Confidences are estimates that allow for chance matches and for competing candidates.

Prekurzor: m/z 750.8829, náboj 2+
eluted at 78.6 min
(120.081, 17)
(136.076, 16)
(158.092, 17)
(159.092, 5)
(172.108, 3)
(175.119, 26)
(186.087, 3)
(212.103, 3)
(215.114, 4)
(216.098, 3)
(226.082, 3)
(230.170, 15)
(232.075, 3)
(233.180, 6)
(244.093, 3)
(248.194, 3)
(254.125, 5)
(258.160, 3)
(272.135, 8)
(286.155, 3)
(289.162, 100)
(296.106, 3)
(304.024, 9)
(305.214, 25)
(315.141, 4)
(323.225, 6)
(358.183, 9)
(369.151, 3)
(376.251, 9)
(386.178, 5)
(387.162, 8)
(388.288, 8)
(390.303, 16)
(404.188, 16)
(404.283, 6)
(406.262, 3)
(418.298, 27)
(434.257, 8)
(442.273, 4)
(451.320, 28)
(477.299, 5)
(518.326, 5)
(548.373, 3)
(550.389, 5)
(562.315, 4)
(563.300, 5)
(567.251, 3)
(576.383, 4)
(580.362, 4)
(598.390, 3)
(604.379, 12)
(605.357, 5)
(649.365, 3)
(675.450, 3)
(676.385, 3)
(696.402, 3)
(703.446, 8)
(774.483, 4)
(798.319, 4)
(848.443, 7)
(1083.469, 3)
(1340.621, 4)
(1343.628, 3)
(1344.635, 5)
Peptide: [TMTpro]-LWVAC[Carbamidomethyl]YN[Deamidated]GGR 99%
Error: -0.2 ppm
Backbone bonds with an ion: 8 of 9
Protein match: Regucalcin (Rgn, Q03336)
Residues: 214-223
Organism: Rattus norvegicus
Neutral mass: 1499.751 Da
Order not fixed by the main ion series: none
Fragment matches: 136.076 Y immonium; 158.092 y1-NH3; 159.092 W immonium; 175.119 y1; 215.114 y2-NH3; 232.075 internal AC[Carbamidomethyl]; 258.160 internal WV-CO; 272.135 y3-NH3; 286.155 internal WV; 289.162 y3; 305.214 whole tag; 386.178 y4-H2O; 387.162 y4-NH3; 390.303 a1; 404.188 y4; 418.298 b1; 567.251 y5; 576.383 a2; 604.379 b2; 675.450 a3; 703.446 b3; 774.483 b4; 798.319 y7; 1083.469 y9

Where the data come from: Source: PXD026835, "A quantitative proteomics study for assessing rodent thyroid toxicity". Sample species: Rattus norvegicus. Conditions of this sample: strain: Wistar (RjHan:WI), male; material: liver; fraction: 2. Cleavage enzyme: trypsin. Acquisition details: instrument Q Exactive HF, fragmentation HCD.